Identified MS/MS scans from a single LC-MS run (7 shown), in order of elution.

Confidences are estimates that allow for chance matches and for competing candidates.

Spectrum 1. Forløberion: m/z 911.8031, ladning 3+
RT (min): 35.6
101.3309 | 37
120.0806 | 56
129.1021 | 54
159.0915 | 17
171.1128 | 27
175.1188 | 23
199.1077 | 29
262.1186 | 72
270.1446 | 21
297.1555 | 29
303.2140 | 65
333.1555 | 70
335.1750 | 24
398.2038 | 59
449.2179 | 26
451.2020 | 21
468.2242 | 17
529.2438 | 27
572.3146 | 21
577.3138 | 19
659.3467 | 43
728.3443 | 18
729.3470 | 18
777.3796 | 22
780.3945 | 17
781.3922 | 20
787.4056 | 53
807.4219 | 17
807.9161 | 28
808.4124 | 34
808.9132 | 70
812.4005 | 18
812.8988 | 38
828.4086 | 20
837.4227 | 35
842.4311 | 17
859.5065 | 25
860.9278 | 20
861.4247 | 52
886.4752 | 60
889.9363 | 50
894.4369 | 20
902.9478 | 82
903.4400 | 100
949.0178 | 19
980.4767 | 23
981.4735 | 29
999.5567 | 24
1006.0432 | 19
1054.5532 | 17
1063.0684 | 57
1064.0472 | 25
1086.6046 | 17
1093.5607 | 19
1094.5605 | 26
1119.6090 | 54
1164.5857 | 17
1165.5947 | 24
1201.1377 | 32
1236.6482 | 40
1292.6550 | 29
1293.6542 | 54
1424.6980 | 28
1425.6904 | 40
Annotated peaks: {"175.1188": "y1", "303.2140": "y2", "572.3146": "y5", "659.3467": "y6", "787.4056": "y7", "886.4752": "y8", "999.5567": "y9", "807.4219": "y14(2+)", "949.0178": "y17(2+)", "1006.0432": "y18(2+)", "1063.0684": "y19(2+)", "1119.6090": "y20(2+)", "1201.1377": "y21(2+)", "1236.6482": "y22(2+)", "262.1186": "b2", "333.1555": "b3", "1054.5532": "y19-17(2+)", "120.0806": "imm. F", "159.0915": "imm. W"}
Matches:
1. FNAYLNNGILKGENWLVQSGPDKR (90%)
Precursor mass error: -5.8 ppm
Explained intensity: 35%
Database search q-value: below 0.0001
Source protein: Putative lipoprotein (Amuc_2001, B2UP41)
Position in protein: 434-457
Apparently also in the isolation window: TPAQMGAALAEAMKNKGM (2+, m/z 910.45): b2 199.1077, b3 270.1446, y3 335.1750, b4 398.2038, y4 449.2179, b5 529.2438, y5 577.3138, b8 728.3443

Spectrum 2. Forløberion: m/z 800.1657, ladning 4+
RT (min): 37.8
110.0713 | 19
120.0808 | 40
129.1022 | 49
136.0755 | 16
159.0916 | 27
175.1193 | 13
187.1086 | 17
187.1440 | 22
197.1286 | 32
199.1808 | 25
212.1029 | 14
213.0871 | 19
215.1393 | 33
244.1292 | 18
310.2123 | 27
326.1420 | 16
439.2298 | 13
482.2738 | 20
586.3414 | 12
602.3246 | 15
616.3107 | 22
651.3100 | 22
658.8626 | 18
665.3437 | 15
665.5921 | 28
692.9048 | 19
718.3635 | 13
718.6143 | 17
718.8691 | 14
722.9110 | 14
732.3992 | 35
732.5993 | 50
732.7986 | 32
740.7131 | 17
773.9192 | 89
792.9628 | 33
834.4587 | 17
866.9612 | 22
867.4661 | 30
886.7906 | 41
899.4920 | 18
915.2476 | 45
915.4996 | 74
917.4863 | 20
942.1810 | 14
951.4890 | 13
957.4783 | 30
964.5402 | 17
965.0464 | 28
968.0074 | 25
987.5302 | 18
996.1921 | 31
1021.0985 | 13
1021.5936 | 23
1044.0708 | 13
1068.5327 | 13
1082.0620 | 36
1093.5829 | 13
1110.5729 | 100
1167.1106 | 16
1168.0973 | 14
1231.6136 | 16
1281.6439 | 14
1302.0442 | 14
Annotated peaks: {"175.1193": "y1", "1068.5327": "y10", "773.9192": "y14(2+)", "866.9612": "y15(2+)", "917.4863": "y16(2+)", "968.0074": "y17(2+)", "1082.0620": "y19(2+)", "1110.5729": "y20(2+)", "740.7131": "y20(3+)", "1167.1106": "y21(2+)", "886.7906": "y24(3+)", "957.4783": "y26(3+)", "718.3635": "y26(4+)", "215.1393": "b2", "197.1286": "b2-18", "310.2123": "b3-18", "187.1440": "a2", "439.2298": "PNNI internal", "651.3100": "PDPNNI internal", "120.0808": "imm. F", "136.0755": "imm. Y", "159.0916": "imm. W", "718.6143": "y26(4+) isotope", "718.8691": "y26(4+) 2nd isotope", "867.4661": "y15(2+) isotope"}
Matches:
1. ITIPDPNNIGPMTTWPPRKPGAIYMGGFR (90%)
Precursor mass error: +0.7 ppm
Explained intensity: 45%
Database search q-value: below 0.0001
Source protein: Glycosyl hydrolase family 109 protein 1 (Amuc_0017, B2UL75)
Position in protein: 40-68

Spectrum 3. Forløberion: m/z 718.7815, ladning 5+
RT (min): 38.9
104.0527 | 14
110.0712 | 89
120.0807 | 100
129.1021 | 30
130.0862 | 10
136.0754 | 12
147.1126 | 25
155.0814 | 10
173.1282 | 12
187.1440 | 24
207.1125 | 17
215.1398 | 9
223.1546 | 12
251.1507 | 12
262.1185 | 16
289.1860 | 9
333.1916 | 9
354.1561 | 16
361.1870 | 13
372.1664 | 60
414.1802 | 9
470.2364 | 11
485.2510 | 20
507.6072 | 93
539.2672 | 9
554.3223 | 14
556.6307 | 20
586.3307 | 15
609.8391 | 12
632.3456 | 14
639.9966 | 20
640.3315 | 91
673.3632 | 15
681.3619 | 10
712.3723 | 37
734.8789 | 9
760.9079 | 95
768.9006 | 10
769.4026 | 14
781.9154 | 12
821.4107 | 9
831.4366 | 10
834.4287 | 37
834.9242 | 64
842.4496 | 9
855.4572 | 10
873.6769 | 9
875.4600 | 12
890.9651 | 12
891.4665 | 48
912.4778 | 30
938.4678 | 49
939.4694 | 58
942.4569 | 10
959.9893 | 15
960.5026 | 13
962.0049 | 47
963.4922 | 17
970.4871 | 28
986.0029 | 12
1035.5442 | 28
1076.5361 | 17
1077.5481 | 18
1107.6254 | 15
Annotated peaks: {"147.1126": "y1", "289.1860": "y3", "1107.6254": "y11", "554.3223": "y11(2+)", "712.3723": "y14(2+)", "760.9079": "y15(2+)", "507.6072": "y15(3+)", "556.6307": "y16(3+)", "262.1185": "b3", "361.1870": "b4", "834.4287": "b8", "485.2510": "b13(3+)", "912.4778": "b17(2+)", "962.0049": "b18(2+)", "1035.5442": "b19(2+)", "129.1021": "y1-18", "130.0862": "y1-17", "609.8391": "y12-17(2+)", "875.4600": "y17-17(2+)", "333.1916": "a4", "155.0814": "PG internal", "223.1546": "HI-28 internal", "251.1507": "HI internal", "414.1802": "PGMQ internal", "104.0527": "imm. M", "110.0712": "imm. H", "120.0807": "imm. F", "136.0754": "imm. Y"}
Matches:
1. GGFVICKEEYAKKLDAAVFPGMQGGPLMHIIAAK (90%)
Precursor mass error: +1.4 ppm
Explained intensity: 52%
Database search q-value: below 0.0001
Source protein: Serine hydroxymethyltransferase (glyA, B2UM06)
Position in protein: 382-415

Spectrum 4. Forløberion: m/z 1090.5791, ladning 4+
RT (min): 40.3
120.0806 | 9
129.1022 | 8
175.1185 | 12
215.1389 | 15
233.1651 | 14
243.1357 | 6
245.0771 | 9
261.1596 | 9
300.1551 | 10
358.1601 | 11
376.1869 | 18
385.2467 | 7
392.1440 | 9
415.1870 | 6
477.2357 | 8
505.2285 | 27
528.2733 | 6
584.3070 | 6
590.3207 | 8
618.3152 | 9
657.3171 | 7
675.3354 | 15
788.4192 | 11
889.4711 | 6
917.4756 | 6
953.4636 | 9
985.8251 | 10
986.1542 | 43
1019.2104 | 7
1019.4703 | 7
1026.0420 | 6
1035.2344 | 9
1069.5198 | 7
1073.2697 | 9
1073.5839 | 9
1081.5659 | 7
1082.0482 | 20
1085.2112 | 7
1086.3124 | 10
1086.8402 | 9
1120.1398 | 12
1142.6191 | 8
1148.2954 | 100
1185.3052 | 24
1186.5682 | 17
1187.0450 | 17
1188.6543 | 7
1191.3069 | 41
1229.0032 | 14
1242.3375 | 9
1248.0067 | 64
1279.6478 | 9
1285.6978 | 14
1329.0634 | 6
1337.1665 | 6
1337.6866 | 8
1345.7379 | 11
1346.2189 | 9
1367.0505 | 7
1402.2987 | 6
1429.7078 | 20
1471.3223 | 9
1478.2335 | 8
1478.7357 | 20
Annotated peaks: {"175.1185": "y1", "1120.1398": "y21(2+)", "1188.6543": "y22(2+)", "1345.7379": "y25(2+)", "1035.2344": "y28(3+)", "1148.2954": "y31(3+)", "1191.3069": "y32(3+)", "1229.0032": "y33(3+)", "1248.0067": "y34(3+)", "1285.6978": "y35(3+)", "1367.0505": "y37(3+)", "261.1596": "b2", "376.1869": "b3", "505.2285": "b4", "618.3152": "b5", "675.3354": "b6", "788.4192": "b7", "917.4756": "b8", "1142.6191": "y10-18", "657.3171": "b6-18", "233.1651": "a2", "477.2357": "a4", "590.3207": "a5", "889.4711": "a8", "1086.3124": "parent-17(4+)", "215.1389": "EL-28 internal", "243.1357": "EL internal", "245.0771": "DE internal", "300.1551": "ELG internal", "358.1601": "DEL internal", "392.1440": "FDE internal", "415.1870": "DELG internal", "120.0806": "imm. F"}
Matches:
1. LFDELGIEPEIYHLNEAHGLAAAFHVLAKTGSVEEVRKR (90%)
Precursor mass error: +1.4 ppm
Explained intensity: 60%
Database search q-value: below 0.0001
Source protein: Alpha-glucan phosphorylase (Amuc_0235, B2UMC9)
Position in protein: 172-210

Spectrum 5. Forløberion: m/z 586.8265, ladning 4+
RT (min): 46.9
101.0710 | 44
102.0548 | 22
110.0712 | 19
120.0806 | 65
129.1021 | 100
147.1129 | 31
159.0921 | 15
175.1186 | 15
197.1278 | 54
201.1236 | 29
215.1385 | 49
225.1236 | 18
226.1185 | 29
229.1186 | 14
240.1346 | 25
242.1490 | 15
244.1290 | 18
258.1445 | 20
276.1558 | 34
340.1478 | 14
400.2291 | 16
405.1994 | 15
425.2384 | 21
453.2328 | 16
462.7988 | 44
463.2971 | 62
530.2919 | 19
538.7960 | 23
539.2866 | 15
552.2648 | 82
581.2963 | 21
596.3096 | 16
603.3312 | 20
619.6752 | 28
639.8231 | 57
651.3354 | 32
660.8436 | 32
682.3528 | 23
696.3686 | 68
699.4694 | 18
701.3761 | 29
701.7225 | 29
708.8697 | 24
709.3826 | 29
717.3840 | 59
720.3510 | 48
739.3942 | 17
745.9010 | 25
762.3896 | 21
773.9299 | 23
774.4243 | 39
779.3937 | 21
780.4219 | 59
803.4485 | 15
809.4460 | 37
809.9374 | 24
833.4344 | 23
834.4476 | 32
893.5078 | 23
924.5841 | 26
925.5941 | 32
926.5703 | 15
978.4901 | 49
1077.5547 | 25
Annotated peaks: {"147.1129": "y1", "276.1558": "y2", "405.1994": "y3", "552.2648": "y4", "651.3354": "y5", "779.3937": "y6", "978.4901": "y8", "1077.5547": "y9", "539.2866": "y9(2+)", "603.3312": "y10(2+)", "660.8436": "y11(2+)", "717.3840": "y12(2+)", "773.9299": "y13(2+)", "809.4460": "y14(2+)", "129.1021": "y1-18", "258.1445": "y2-18", "708.8697": "y12-17(2+)", "225.1236": "b2-18", "340.1478": "b3-18", "453.2328": "b4-18", "581.2963": "b5-18", "709.3826": "b6-18", "780.4219": "b7-18", "893.5078": "b8-18", "102.0548": "a1", "215.1385": "a2", "201.1236": "LD-28 internal", "229.1186": "LD internal", "242.1490": "IQ internal", "244.1290": "DK internal", "101.0710": "imm. Q", "120.0806": "imm. F"}
Matches:
1. ELDIQKAIIDKVAQQVFEEK (99%)
Precursor mass error: +3.5 ppm
Explained intensity: 53%
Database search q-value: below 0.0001
Source protein: Pyruvate, phosphate dikinase (Amuc_1974, B2UNS1)
Position in protein: 753-772

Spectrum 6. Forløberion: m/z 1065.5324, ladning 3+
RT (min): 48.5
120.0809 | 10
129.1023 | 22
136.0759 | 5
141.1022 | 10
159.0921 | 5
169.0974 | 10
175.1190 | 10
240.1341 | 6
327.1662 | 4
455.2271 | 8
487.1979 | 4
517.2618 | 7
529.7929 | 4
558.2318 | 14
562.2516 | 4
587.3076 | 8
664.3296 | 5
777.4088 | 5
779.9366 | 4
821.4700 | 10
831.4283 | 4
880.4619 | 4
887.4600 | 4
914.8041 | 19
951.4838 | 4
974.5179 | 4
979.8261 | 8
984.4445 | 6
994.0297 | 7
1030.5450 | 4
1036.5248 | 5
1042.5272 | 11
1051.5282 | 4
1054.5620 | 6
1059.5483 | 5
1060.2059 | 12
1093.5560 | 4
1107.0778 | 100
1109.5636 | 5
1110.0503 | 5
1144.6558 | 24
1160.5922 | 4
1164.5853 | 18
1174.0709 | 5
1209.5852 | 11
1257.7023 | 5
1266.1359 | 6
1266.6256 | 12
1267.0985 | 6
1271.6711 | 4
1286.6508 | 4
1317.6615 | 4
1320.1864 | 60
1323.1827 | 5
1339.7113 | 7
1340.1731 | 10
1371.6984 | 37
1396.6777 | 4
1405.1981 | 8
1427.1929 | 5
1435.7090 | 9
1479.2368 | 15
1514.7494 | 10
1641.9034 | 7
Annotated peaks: {"175.1190": "y1", "529.7929": "y9(2+)", "587.3076": "y10(2+)", "887.4600": "y16(2+)", "1109.5636": "y20(2+)", "1174.0709": "y21(2+)", "1209.5852": "y22(2+)", "1266.1359": "y23(2+)", "1405.1981": "y25(2+)", "979.8261": "y26(3+)", "517.2618": "b4", "664.3296": "b5", "777.4088": "b6", "1514.7494": "y13-18", "1396.6777": "y25-17(2+)", "831.4283": "b7-17", "1059.5483": "b9-17", "120.0809": "imm. F", "159.0921": "imm. W"}
Matches:
1. AWKMFLAEVSEEGLALMDDQTAREAARR (90%)
Precursor mass error: +3.3 ppm
Explained intensity: 19%
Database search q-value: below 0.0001
Source protein: Uncharacterized protein (Amuc_1129, B2UR70)
Position in protein: 201-228

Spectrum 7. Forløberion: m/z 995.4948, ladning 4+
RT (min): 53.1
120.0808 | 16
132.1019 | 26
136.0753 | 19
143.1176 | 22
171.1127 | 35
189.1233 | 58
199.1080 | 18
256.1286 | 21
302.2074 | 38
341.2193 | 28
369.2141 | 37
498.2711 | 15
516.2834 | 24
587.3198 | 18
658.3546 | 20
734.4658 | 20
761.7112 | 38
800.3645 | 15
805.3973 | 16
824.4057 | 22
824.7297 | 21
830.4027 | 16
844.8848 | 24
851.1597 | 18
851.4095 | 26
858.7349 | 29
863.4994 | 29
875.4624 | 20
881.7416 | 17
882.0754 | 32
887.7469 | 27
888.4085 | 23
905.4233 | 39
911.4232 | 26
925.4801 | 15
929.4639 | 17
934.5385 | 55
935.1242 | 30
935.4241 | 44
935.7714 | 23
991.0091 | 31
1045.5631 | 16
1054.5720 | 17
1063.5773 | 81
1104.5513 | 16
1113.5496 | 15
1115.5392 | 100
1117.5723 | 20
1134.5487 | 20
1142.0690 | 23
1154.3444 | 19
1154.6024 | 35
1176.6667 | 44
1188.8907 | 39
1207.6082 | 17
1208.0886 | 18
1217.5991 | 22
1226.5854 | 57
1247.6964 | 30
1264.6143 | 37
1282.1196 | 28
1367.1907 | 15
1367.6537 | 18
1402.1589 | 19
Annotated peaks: {"132.1019": "y1", "189.1233": "y2", "302.2074": "y3", "734.4658": "y6", "863.4994": "y7", "934.5385": "y8", "1063.5773": "y9", "1176.6667": "y10", "1247.6964": "y11", "199.1080": "b2", "256.1286": "b3", "369.2141": "b4", "516.2834": "b5", "587.3198": "b6", "658.3546": "b7", "830.4027": "b9", "929.4639": "b10", "1115.5392": "b12", "991.0091": "b19(2+)", "1113.5496": "b22(2+)", "1142.0690": "b23(2+)", "761.7112": "b23(3+)", "805.3973": "b24(3+)", "824.4057": "b25(3+)", "858.7349": "b26(3+)", "887.7469": "b27(3+)", "911.4232": "b28(3+)", "1402.1589": "b29(2+)", "1134.5487": "b34(3+)", "1188.8907": "b35(3+)", "1226.5854": "b36(3+)", "1045.5631": "y9-18", "498.2711": "b5-18", "1104.5513": "b22-18(2+)", "171.1127": "a2", "341.2193": "a4", "120.0808": "imm. F", "136.0753": "imm. Y"}
Matches:
1. TPGLFAAGDVADPHYRQAISSAGMGCSAAIEAERYLLGL (99%)
Precursor mass error: +2.4 ppm
Explained intensity: 65%
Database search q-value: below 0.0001
Source protein: Thioredoxin reductase (Amuc_1269, B2URK9)
Position in protein: 271-309

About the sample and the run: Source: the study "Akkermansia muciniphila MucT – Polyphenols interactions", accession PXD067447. This one is from Akkermansia muciniphila ATCC BAA-835. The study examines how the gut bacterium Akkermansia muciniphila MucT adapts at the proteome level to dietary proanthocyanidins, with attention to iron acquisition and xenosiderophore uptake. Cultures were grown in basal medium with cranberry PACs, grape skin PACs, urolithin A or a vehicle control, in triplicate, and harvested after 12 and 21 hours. Experimental condition: strain: MucT (ATCC BAA-835); material: cells; medium: basal medium; treatment: vehicle control; time: 21 h. Digestion: trypsin. Setup: Orbitrap Exploris 480, HCD.